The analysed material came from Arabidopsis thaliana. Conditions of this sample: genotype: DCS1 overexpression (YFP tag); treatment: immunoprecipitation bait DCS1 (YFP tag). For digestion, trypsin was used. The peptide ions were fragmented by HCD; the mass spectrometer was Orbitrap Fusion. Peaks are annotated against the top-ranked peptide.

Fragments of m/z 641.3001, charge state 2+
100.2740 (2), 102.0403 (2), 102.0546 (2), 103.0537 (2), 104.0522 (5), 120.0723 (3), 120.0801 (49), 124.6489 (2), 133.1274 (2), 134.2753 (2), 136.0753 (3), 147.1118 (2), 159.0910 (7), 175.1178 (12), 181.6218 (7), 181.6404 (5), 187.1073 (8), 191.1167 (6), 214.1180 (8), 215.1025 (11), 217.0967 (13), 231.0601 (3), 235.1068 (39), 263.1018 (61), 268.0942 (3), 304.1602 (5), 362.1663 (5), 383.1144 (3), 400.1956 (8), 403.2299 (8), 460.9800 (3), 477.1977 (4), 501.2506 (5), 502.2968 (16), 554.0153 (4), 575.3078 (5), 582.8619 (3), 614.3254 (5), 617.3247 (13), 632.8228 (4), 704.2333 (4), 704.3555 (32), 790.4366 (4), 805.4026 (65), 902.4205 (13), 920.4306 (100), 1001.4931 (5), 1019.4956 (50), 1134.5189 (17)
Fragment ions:
102.0546  imm(E)
120.0801  imm(F)
175.1178  y1
187.1073  DV-CO internal
215.1025  DV internal
235.1068  a2
263.1018  b2
304.1602  y2
362.1663  b3
403.2299  y3
477.1977  b4
501.2506  y9-H2O²⁺
502.2968  y4
617.3247  y5
704.3555  y6
805.4026  y7
902.4205  y8-H2O
920.4306  y8
1001.4931  y9-H2O
1019.4956  y9
1134.5189  y10
Shortlist: {"FDVDTSDVVER": "99%"}
PTMs: none
Chemical formula: C54H84N14O22
Precursor error: -2.2 ppm
Cleavages seen: 10 of 10
Stretches of unproven order: none